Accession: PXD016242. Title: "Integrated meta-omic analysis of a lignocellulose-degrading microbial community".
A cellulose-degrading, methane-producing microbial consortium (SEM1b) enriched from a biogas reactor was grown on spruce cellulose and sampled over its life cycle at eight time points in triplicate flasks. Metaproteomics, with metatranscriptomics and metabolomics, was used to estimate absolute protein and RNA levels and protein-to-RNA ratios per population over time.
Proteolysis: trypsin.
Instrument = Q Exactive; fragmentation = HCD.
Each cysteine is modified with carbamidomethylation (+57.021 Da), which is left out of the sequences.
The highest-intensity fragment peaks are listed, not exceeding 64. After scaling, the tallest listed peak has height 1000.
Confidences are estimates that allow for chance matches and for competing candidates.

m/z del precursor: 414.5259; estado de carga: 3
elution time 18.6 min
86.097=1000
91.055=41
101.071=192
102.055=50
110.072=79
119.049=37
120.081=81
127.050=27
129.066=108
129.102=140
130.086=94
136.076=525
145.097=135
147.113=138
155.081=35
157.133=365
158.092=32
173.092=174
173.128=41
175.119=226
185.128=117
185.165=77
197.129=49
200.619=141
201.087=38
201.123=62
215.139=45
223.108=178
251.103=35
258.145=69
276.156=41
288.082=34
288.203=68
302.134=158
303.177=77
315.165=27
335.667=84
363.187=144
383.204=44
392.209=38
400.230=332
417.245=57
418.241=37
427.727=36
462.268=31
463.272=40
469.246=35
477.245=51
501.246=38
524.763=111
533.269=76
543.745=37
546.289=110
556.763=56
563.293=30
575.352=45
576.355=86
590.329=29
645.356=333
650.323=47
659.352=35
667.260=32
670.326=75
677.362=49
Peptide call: no reliable match
Observed mass: 1240.556 Da